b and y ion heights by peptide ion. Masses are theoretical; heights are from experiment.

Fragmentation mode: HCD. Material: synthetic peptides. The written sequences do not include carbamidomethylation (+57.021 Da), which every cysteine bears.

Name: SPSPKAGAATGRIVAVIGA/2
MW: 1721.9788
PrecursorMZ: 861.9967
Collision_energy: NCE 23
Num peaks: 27
185.0921 2 b2
260.1605 3 y3
272.1241 1 b3
359.2289 1 y4
430.2660 2 y5
497.2718 4 b5
529.3344 1 y6
568.3090 7 b6
625.3304 2 b7
647.3673 10 b14(2+)
682.8859 12 b15(2+)
696.3675 3 b8
726.4383 24 y16(2+)
732.4201 59 b16(2+)
769.9543 28 y17(2+)
788.9621 100 b17(2+)
817.4728 21 b18(2+)
818.4807 3 y18(2+)
855.5411 3 y9
868.4523 2 b10
956.5887 2 y10
1027.6259 3 y11
1155.6844 8 y13
1226.7216 7 y14
1293.7274 1 b14
1451.8693 1 y16
1538.9012 1 y17

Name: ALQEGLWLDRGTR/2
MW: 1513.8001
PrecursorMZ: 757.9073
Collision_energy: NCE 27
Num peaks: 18
175.1190 22 y1
185.1284 7 b2
313.1870 11 b3
333.1881 14 y3
442.2296 9 b4
489.2892 100 y4
499.2511 8 b5
537.2961 65 y9(2+)
604.3162 4 y5
612.3351 18 b6
665.8467 16 y11(2+)
717.4002 5 y6
722.3888 5 y12(2+)
798.4145 11 b7
903.4796 5 y7
1026.5255 21 b9
1182.6266 4 b10
1340.6957 9 b12

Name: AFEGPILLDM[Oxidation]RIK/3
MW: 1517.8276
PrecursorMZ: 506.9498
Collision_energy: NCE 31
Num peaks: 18
147.1128 10 y1
219.1128 44 b2
260.1969 3 y2
282.1703 1 y4(2+)
348.1554 2 b3
396.2258 4 y6(2+)
416.2980 3 y3
452.7679 14 y7(2+)
509.3099 1 y8(2+)
557.8363 36 y9(2+)
563.3334 28 y4
586.3470 96 y10(2+)
650.8683 100 y11(2+)
678.3604 32 y5
724.4025 16 y12(2+)
791.4444 46 y6
904.5284 35 y7
1017.6125 5 y8

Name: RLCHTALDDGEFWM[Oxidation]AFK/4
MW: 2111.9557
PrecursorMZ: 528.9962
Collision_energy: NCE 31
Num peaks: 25
147.1128 24 y1
183.1128 21 y3(2+)
284.1447 3 b4(2+)
294.1812 15 y2
334.6685 19 b5(2+)
349.6702 8 y5(2+)
365.2183 21 y3
370.1870 25 b6(2+)
423.2044 19 y6(2+)
426.7291 20 b7(2+)
430.2231 3 b3
484.2426 33 b8(2+)
512.2537 43 y4
541.7560 49 b9(2+)
567.2820 11 b4
570.2667 100 b10(2+)
634.7880 70 b11(2+)
668.3297 9 b5
698.3331 57 y5
708.3223 13 b12(2+)
739.3668 15 b6
845.4014 25 y6
852.4509 12 b7
967.4778 9 b8
1268.5688 3 b11

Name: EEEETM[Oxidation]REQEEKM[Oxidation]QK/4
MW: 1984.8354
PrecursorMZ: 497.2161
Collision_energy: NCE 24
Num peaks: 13
259.0925 8 b2
275.6545 2 y4(2+)
340.1758 5 y5(2+)
407.8679 4 y9(3+)
422.2068 1 y3
456.8797 13 y10(3+)
468.7264 3 y7(2+)
490.5623 79 y11(3+)
533.5765 84 y12(3+)
576.5907 100 y13(3+)
619.6049 6 y14(3+)
679.3444 2 y5
735.3398 5 y11(2+)

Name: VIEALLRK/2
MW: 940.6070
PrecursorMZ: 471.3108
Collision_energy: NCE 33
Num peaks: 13
147.1128 8 y1
213.1598 17 b2
303.2139 3 y2
342.2024 4 b3
365.2345 3 y6(2+)
413.2395 2 b4
416.2980 6 y3
421.7766 10 y7(2+)
529.3820 11 y4
600.4191 33 y5
729.4617 100 y6
795.5087 1 b7
842.5458 13 y7